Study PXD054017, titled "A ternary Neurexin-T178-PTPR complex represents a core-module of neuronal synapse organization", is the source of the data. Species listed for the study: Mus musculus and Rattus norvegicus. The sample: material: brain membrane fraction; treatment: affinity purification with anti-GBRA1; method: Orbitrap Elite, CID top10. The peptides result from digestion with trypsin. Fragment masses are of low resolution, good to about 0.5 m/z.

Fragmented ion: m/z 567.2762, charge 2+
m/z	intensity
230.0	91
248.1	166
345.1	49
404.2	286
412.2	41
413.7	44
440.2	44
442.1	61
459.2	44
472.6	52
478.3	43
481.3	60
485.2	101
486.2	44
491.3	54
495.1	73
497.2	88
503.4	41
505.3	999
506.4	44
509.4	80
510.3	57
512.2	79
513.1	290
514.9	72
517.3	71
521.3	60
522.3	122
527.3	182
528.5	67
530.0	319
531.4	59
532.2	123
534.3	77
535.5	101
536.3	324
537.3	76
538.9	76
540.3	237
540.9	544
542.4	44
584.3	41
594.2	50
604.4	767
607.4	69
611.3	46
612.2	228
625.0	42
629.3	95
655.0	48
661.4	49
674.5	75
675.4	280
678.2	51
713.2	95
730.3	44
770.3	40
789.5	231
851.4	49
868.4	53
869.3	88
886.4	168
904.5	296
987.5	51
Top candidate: GD[+57.0215]DNAVTGVTK, 35% or [+57.0215]-GDDNAVTGVTK, 25% or GDD[+57.0215]NAVTGVTK, 5%
The site of the modification is ambiguous.
Neutral mass: 1132.538 Da
Peak assignments, assuming the first:
* 248.1 = y2
* 404.2 = y4
* 505.3 = y5
* 604.4 = y6
* 675.4 = y7
* 789.5 = y8
* 904.5 = y9
* 230.0 = b2
* 345.1 = b3
* 459.2 = b4
* 530.0 = b5
* 629.3 = b6
* 730.3 = b7
* 886.4 = b9
* 987.5 = b10
* 442.1 = b4-NH3
* 512.2 = b5-H2O
* 513.1 = b5-NH3
* 612.2 = b6-NH3
* 713.2 = b7-NH3
* 770.3 = b8-NH3
* 868.4 = b9-H2O
* 869.3 = b9-NH3
* 506.4 = y5 13C